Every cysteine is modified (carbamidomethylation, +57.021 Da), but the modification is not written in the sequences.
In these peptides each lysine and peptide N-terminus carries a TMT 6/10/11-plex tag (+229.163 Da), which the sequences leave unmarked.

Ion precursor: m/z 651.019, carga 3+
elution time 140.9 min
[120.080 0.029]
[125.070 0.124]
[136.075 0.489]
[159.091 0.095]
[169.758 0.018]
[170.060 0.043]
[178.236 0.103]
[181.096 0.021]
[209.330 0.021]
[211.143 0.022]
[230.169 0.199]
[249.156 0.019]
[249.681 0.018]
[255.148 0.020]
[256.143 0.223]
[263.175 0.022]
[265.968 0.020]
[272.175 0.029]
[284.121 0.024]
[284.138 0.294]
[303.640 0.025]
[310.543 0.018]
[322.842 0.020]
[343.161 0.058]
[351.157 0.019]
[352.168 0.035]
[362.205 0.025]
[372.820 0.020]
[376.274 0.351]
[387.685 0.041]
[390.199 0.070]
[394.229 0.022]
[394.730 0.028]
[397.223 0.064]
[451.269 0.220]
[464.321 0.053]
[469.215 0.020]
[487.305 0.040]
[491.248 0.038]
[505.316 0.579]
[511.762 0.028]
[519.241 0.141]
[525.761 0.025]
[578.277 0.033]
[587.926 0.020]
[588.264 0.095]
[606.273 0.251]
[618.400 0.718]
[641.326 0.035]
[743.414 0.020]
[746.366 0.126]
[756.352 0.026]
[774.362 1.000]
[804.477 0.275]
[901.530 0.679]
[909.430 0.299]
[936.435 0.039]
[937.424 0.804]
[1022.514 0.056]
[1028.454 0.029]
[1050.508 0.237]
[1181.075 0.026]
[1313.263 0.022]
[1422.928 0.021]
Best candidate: CESPAYLPWLEK 99%
Mods: only the fixed ones
Elemental formula: C85[13C]8H141N17[15N]2O24S
Theoretical neutral mass: 1950.0327 Da
Intensity explained: 87%
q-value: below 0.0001
From protein: D-aspartate oxidase (DDO, A0ABI7VYI5)
Neutral mass: 1950.035 Da
Order not fixed by the main ion series: P4-A5
What each peak is: y1 at 376.27, y2 at 505.32, y3 at 618.40, y4 at 804.48, y5 at 901.53, y5++ at 451.27, b1 at 390.20, b2 at 519.24, b3 at 606.27, b5 at 774.36, b6 at 937.42, b7 at 1050.51, y2-H2O at 487.31, y4-NH3++ at 394.23, b3-H2O at 588.26, b5-H2O at 756.35, a1 at 362.21, a2 at 491.25, a3 at 578.28, a5 at 746.37, a6 at 909.43, a7 at 1022.51, int LP at 211.14, int PW-CO at 256.14, int PW at 284.14, int LPW at 397.22, imm Y at 136.08, imm W at 159.09, whole tag at 230.17

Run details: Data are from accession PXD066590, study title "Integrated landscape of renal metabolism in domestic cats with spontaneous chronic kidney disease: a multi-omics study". The origin of the sample is Felis catus. Experimental condition: material: kidney cortex. The protease used was trypsin. Instrument used: Orbitrap Fusion Lumos.